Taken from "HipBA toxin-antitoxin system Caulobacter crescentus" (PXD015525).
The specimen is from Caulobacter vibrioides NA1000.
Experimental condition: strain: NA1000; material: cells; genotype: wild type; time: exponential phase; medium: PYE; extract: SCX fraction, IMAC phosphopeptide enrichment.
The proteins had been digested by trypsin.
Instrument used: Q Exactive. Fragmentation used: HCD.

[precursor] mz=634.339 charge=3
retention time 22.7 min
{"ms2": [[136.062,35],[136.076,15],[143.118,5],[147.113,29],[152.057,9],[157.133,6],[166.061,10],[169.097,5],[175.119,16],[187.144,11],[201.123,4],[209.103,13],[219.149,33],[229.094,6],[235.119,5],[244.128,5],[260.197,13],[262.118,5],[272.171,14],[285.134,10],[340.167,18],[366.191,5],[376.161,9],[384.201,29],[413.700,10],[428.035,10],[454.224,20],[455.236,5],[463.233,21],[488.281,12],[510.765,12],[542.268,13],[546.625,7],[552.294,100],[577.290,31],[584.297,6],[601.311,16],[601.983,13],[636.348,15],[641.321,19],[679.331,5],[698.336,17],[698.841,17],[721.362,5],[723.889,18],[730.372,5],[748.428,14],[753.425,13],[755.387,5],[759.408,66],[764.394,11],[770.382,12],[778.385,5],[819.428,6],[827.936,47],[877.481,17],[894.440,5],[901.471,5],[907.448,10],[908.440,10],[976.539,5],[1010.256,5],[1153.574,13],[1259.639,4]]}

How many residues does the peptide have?
Its length is 16 residues.

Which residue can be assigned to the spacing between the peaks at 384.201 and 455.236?
Gap: 71.035 | Match: alanine (A) | Residue mass: 71.037

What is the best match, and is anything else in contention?
* VFHAARQDVEIFNNLK (99%)

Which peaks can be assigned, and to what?
y1 at 147.113, internal HA at 209.103, a2 at 219.149, internal NN at 229.094, y2 at 260.197, internal FN at 262.118, internal FH at 285.134, b3-H2O at 366.191, internal FNN at 376.161, b3 at 384.201, b8-H2O^2 at 454.224, b4 at 455.236, b8^2 at 463.233, y4 at 488.281, y14^3 at 552.294, b10^2 at 577.290, y10-H2O^2 at 601.311, y12^2 at 723.889, y6 at 748.428, b13-H2O^2 at 755.387, y13^2 at 759.408, b13^2 at 764.394, y14-NH3^2 at 819.428, y14^2 at 827.936, y7 at 877.481, y15^2 at 901.471, b8-H2O at 907.448, b8-NH3 at 908.440, y8 at 976.539, b10 at 1153.574